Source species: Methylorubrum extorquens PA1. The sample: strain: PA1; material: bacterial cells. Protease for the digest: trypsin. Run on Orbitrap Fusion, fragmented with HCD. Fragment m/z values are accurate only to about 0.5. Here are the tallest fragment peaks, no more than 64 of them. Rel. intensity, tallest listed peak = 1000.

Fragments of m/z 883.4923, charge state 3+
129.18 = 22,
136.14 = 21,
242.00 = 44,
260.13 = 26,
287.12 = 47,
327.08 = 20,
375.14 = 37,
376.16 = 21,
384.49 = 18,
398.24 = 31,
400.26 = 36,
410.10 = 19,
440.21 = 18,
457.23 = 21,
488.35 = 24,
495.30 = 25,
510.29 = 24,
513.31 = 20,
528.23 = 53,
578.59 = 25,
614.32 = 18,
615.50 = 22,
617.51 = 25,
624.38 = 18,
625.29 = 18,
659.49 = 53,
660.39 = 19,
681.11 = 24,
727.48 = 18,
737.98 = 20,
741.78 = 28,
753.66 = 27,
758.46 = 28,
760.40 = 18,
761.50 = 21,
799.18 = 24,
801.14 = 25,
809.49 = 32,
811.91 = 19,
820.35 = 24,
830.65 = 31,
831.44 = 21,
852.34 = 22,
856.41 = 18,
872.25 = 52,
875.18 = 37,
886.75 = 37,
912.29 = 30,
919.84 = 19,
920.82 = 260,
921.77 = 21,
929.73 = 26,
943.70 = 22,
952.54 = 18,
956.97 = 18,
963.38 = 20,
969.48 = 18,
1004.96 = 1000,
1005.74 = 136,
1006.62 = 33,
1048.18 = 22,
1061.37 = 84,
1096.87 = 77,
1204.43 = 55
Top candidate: IQSQALPAPGPALSPRPGAVSAAPAAPR
Probability correct: 90%
Calculated mass: 2647.4558 Da; Matched intensity: 55%; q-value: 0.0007; Precursor neutral mass: 2647.455 Da
Peak labels:
129.18 = 22 "unassigned",
136.14 = 21 "unassigned",
242.00 = 44 "b2",
260.13 = 26 "unassigned",
287.12 = 47 "unassigned",
327.08 = 20 "unassigned",
375.14 = 37 "unassigned",
376.16 = 21 "unassigned",
384.49 = 18 "unassigned",
398.24 = 31 "unassigned",
400.26 = 36 "unassigned",
410.10 = 19 "unassigned",
440.21 = 18 "unassigned",
457.23 = 21 "b4",
488.35 = 24 "unassigned",
495.30 = 25 "unassigned",
510.29 = 24 "b5-H2O",
513.31 = 20 "unassigned",
528.23 = 53 "b5",
578.59 = 25 "unassigned",
614.32 = 18 "unassigned",
615.50 = 22 "unassigned",
617.51 = 25 "unassigned",
624.38 = 18 "unassigned",
625.29 = 18 "unassigned",
659.49 = 53 "y14 2+",
660.39 = 19 "unassigned",
681.11 = 24 "unassigned",
727.48 = 18 "unassigned",
737.98 = 20 "unassigned",
741.78 = 28 "unassigned",
753.66 = 27 "unassigned",
758.46 = 28 "unassigned",
760.40 = 18 "unassigned",
761.50 = 21 "unassigned",
799.18 = 24 "unassigned",
801.14 = 25 "unassigned",
809.49 = 32 "b8",
811.91 = 19 "unassigned",
820.35 = 24 "unassigned",
830.65 = 31 "unassigned",
831.44 = 21 "unassigned",
852.34 = 22 "unassigned",
856.41 = 18 "unassigned",
872.25 = 52 "unassigned",
875.18 = 37 "unassigned",
886.75 = 37 "unassigned",
912.29 = 30 "unassigned",
919.84 = 19 "unassigned",
920.82 = 260 "y20 2+",
921.77 = 21 "unassigned",
929.73 = 26 "unassigned",
943.70 = 22 "unassigned",
952.54 = 18 "unassigned",
956.97 = 18 "unassigned",
963.38 = 20 "unassigned",
969.48 = 18 "unassigned",
1004.96 = 1000 "y22 2+",
1005.74 = 136 "unassigned",
1006.62 = 33 "unassigned",
1048.18 = 22 "unassigned",
1061.37 = 84 "y23 2+",
1096.87 = 77 "y24 2+",
1204.43 = 55 "y26 2+"